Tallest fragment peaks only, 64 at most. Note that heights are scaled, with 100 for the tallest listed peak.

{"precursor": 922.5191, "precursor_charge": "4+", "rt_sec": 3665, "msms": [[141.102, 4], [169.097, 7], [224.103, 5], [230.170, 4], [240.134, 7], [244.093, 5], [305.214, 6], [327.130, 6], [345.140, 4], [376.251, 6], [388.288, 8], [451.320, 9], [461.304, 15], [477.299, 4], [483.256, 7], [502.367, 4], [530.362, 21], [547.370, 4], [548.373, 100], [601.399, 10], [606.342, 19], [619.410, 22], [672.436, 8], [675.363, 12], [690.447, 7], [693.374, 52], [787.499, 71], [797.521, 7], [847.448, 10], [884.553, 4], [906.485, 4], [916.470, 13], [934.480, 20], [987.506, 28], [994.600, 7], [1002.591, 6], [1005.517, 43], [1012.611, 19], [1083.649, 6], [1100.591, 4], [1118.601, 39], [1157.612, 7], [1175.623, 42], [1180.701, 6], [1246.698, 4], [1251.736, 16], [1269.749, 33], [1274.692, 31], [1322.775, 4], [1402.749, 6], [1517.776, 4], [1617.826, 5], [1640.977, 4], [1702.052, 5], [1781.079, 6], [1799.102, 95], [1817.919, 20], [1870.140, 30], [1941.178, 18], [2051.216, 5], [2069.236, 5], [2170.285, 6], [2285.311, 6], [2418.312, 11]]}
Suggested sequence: (tmtpro)-ATESPGSALGVQDTQAAPK(tmtpro)PGLSQPAAPK(tmtpro), confident
Modified residues: a TMTpro tag on the N-terminus, a TMTpro tag on K19 and a TMTpro tag on K29
Chemical formula: C143[13C]21H271N37[15N]6O51
Theoretical neutral mass: 3686.0461 Da
Precursor mass error: +0.3 ppm
Matched intensity: 91%
Bond coverage: 24 of 28
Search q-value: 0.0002
Protein match: Ubiquitin carboxyl-terminal hydrolase 30 (Usp30, D3ZPG5)
Organism: Rattus norvegicus
Assigned peaks:
451.320 → y_1
548.373 → y_2
619.410 → y_3
690.447 → y_4
787.499 → y_5
1002.591 → y_7
1269.749 → y_10
1702.052 → y_11
1799.102 → y_12
1870.140 → y_13
1941.178 → y_14
2069.236 → y_15
2170.285 → y_16
2285.311 → y_17
376.251 → b_1
477.299 → b_2
606.342 → b_3
693.374 → b_4
847.448 → b_6
934.480 → b_7
1005.517 → b_8
1118.601 → b_9
1175.623 → b_10
1274.692 → b_11
1402.749 → b_12
1517.776 → b_13
1817.919 → b_16
2418.312 → b_19
530.362 → y_2-H2O
601.399 → y_3-H2O
672.436 → y_4-H2O
1251.736 → y_10-H2O
1781.079 → y_12-H2O
2051.216 → y_15-H2O
675.363 → b_4-H2O
916.470 → b_7-H2O
987.506 → b_8-H2O
1100.591 → b_9-H2O
1157.612 → b_10-H2O
906.485 → a_7
1246.698 → a_11
141.102 → int. AP-CO
169.097 → int. AP
240.134 → int. AAP
244.093 → int. QD
327.130 → int. QDT-H2O
345.140 → int. QDT
483.256 → int. PGLSQ
797.521 → int. PK(tmtpro)PGL
884.553 → int. PK(tmtpro)PGLS
305.214 → intact tag

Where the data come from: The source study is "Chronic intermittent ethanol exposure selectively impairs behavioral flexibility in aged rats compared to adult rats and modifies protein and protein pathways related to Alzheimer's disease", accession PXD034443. The biological source of the sample is Rattus norvegicus. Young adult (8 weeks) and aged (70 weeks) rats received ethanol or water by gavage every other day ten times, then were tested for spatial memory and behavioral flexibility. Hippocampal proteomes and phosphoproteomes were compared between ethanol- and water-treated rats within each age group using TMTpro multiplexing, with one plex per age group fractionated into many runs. Experimental condition: material: hippocampus; time: aged (70 weeks old at start); tmt mix: ethanol gavage and water gavage rats; fraction: 4. Enzymatic digestion was performed using trypsin. The instrument used was Q Exactive HF.